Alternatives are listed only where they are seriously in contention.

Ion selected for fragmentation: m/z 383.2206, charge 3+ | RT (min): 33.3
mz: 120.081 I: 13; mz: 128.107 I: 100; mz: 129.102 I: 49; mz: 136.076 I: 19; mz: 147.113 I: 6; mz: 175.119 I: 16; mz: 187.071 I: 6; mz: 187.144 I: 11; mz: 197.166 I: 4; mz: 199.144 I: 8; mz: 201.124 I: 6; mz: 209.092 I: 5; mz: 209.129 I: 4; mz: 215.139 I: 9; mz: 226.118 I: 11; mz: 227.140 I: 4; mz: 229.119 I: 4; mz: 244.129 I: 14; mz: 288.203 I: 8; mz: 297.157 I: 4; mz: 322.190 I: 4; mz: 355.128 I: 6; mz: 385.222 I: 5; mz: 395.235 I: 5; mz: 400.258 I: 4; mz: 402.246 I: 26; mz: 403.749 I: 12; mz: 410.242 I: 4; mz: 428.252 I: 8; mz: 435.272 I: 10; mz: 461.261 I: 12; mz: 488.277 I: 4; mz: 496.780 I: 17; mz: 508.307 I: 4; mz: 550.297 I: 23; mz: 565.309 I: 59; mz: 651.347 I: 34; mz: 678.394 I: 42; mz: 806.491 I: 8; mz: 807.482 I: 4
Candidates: {"(ac)-LADKLYNLR": "high"}
Molecular formula: C52H86N14O15
Calculated monoisotopic mass: 1146.6397 Da
Error: +0.2 ppm
Explained intensity: 63%
From protein: Guanosine-3',5'-bis(diphosphate) 3'-pyrophosphohydrolase MESH1 (HDDC3, Q8N4P3)
Species: Homo sapiens
Precursor neutral mass: 1146.640 Da
Labelled peaks:
mz: 120.081 I: 13 ann: none; mz: 128.107 I: 100 ann: a1; mz: 129.102 I: 49 ann: none; mz: 136.076 I: 19 ann: immonium Y; mz: 147.113 I: 6 ann: none; mz: 175.119 I: 16 ann: y1; mz: 187.071 I: 6 ann: internal AD; mz: 187.144 I: 11 ann: none; mz: 197.166 I: 4 ann: none; mz: 199.144 I: 8 ann: a2; mz: 201.124 I: 6 ann: none; mz: 209.092 I: 5 ann: none; mz: 209.129 I: 4 ann: b2-H2O; mz: 215.139 I: 9 ann: none; mz: 226.118 I: 11 ann: none; mz: 227.140 I: 4 ann: b2; mz: 229.119 I: 4 ann: none; mz: 244.129 I: 14 ann: internal DK; mz: 288.203 I: 8 ann: y2; mz: 297.157 I: 4 ann: none; mz: 322.190 I: 4 ann: none; mz: 355.128 I: 6 ann: none; mz: 385.222 I: 5 ann: y3-NH3; mz: 395.235 I: 5 ann: y6-NH3++; mz: 400.258 I: 4 ann: none; mz: 402.246 I: 26 ann: y3; mz: 403.749 I: 12 ann: y6++; mz: 410.242 I: 4 ann: none; mz: 428.252 I: 8 ann: internal ADKL; mz: 435.272 I: 10 ann: none; mz: 461.261 I: 12 ann: y7++; mz: 488.277 I: 4 ann: none; mz: 496.780 I: 17 ann: y8++; mz: 508.307 I: 4 ann: none; mz: 550.297 I: 23 ann: none; mz: 565.309 I: 59 ann: y4; mz: 651.347 I: 34 ann: none; mz: 678.394 I: 42 ann: y5; mz: 806.491 I: 8 ann: y6; mz: 807.482 I: 4 ann: none

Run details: Material from Homo sapiens was analysed. Proteins were cut into peptides with trypsin. Peptides were fragmented with HCD.